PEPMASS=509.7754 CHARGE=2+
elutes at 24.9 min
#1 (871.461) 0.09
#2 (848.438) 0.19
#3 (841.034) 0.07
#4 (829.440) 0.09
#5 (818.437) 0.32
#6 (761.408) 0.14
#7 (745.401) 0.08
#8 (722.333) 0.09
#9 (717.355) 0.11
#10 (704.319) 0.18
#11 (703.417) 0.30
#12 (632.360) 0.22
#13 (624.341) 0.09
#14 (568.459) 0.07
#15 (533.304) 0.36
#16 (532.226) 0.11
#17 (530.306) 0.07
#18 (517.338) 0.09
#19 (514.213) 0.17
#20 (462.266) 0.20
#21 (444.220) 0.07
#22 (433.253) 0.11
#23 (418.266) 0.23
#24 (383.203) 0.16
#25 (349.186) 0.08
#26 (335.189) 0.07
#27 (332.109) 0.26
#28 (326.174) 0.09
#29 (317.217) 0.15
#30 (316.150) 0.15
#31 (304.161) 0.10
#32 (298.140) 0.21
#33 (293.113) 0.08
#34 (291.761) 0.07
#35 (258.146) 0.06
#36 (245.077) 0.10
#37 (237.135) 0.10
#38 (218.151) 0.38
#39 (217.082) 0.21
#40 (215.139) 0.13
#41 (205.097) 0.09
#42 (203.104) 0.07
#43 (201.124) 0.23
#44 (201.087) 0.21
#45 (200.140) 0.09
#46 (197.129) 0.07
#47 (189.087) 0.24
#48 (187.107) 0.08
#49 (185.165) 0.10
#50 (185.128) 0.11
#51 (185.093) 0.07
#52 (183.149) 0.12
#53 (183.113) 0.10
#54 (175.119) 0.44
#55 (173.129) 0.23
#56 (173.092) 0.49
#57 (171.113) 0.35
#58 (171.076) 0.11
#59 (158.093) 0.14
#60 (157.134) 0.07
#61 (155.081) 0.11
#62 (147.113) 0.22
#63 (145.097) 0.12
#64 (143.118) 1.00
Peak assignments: y1 (147.113); y2 (218.151); y3 (317.217); y4 (418.266); y5 (517.338); y6 (632.360); y7 (761.408); y8 (848.438); b2 (171.113); b3 (258.146); y2-H2O (200.140); y2-NH3 (201.124); a2 (143.118); internal DVT-H2O (298.140); internal DVT (316.150); internal SED (332.109)
Top candidate: GLSEDVTVAK
How sure: very strong
Next best: n/a
PTMs: none | Molecular formula: C43H75N11O17 | Calculated monoisotopic mass: 1017.5342 Da | Matched intensity: 37% | Backbone bonds with an ion: 8 of 9 | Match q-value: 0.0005 | Observed mass: 1017.536 Da | Stretches of unproven order: G1-L2

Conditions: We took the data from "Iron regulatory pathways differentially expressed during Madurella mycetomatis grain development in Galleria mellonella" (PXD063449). The material is from Madurella mycetomatis. Sample conditions: strain: MM55; material: mycelia; treatment: iron limitation; time: 7 days; medium: iron-deplete yeast nitrogen base with glucose and glutamine, pH 6.5; extract: SDS lysate, FASP tryptic digest. Peptides were produced with trypsin as the protease. Instrument used: Q Exactive. Fragmentation used: HCD.